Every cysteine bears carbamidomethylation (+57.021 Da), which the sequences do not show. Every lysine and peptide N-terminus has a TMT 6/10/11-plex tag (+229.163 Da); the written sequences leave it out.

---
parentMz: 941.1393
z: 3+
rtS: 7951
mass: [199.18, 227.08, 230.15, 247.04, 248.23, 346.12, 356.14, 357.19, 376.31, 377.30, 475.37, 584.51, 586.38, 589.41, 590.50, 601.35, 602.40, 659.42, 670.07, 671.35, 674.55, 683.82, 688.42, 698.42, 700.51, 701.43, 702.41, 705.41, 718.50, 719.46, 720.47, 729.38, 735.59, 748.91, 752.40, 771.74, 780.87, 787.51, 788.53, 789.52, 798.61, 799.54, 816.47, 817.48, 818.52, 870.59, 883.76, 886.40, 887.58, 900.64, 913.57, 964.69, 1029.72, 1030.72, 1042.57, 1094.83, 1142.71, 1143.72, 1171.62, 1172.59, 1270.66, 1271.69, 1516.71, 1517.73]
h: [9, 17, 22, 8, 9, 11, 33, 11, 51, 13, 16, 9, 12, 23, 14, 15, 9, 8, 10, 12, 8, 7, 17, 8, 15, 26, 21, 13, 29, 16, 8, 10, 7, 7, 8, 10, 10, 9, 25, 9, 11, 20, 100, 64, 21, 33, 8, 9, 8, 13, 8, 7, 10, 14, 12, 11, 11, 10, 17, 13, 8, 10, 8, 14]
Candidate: QQDSQPEEVMDVLEM[Oxidation]VENVK, 0.90; else QQDSQPEEVM[Oxidation]DVLEMVENVK, 0.10
Elemental formula: C113[13C]8H199N27[15N]2O43S2
Monoisotopic mass: 2820.3927 Da
Mass error: +1.2 ppm
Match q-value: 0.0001
Protein match: Pinin (PNN, Q9H307)
Residues: 378-397
Species: Homo sapiens
Order taken from the database: Q1-D3, M10-D11, V12-E14, M15-V16
Annotation for the first candidate: 816.47 (b(5)) | 376.31 (y(1)) | 718.50 (y(4)) | 701.43 (b(10)^2 or y(4)-NH3) | 589.41 (y(3)) | 799.54 (y(5)-H2O or b(12)-H2O^2) | 1171.62 (b(8)) | 688.42 (b(4)) | 719.46 (y(4) 13C) | 475.37 (y(2)) | 700.51 (y(4)-H2O) | 601.35 (b(3)) | 1172.59 (b(8) 13C) | 377.30 (y(1) 13C) | 671.35 (b(4)-NH3) | 1042.57 (b(7)) | 913.57 (b(6)) | 1516.71 (b(11)) | 1270.66 (b(9)) | 964.69 (y(6))

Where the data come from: Sample origin: Homo sapiens. Protease: trypsin. How were the spectra acquired? On Orbitrap Fusion, using HCD. Fragment m/z values are accurate only to about 0.5.